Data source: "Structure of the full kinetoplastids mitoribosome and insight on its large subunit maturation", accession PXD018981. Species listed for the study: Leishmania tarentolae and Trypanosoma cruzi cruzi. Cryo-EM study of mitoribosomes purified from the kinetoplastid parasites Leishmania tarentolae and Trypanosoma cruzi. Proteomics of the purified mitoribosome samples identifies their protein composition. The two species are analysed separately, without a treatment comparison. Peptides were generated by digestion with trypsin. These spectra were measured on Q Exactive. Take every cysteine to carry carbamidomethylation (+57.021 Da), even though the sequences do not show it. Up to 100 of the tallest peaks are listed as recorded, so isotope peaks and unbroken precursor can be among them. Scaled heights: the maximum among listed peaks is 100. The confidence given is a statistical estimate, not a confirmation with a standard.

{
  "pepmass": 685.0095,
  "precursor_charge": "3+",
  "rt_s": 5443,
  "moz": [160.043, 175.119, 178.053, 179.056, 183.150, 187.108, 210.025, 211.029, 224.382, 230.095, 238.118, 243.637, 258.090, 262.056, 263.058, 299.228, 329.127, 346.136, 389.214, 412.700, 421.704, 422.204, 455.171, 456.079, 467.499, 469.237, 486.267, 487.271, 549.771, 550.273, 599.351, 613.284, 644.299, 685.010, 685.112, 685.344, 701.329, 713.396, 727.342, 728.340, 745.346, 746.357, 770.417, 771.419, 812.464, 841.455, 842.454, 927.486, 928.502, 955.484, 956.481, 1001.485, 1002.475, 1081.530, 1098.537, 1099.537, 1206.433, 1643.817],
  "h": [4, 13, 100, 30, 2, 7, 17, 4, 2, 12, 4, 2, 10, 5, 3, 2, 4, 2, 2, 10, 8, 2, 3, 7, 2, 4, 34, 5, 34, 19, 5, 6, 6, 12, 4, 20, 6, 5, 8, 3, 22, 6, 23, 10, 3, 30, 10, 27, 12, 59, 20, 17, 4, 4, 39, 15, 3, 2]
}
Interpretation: DVGRSETPLPCAGNIPVDR, probability 0.99
Formula: C85H141N27O30S
Calculated monoisotopic mass: 2052.0058 Da
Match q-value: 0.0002
Precursor neutral mass: 2052.007 Da
Residues whose order the peaks leave open: D1-E6, V17-D18
Annotation:
* 175.12 = y1
* 187.11 = a2
* 230.10 = int. PC-CO
* 243.64 = y4^2+
* 258.09 = int. PC
* 329.13 = int. PCA
* 389.21 = y3
* 412.70 = b8-H2O^2+
* 421.70 = b8^2+
* 422.20 = b8^2+ 13C
* 469.24 = y4-NH3
* 486.27 = y4
* 487.27 = y4 13C
* 549.77 = y10^2+
* 550.27 = y10^2+ 13C
* 599.35 = y5
* 644.30 = b6
* 685.01 = p^3+
* 685.34 = p^3+ 13C
* 713.40 = y6
* 727.34 = b7-H2O
* 728.34 = b7-H2O 13C
* 745.35 = b7
* 770.42 = y7
* 771.42 = y7 13C
* 841.46 = y8
* 842.45 = y8 13C
* 927.49 = a9
* 955.48 = b9
* 956.48 = b9 13C
* 1001.49 = y9
* 1098.54 = y10
* 1099.54 = y10 13C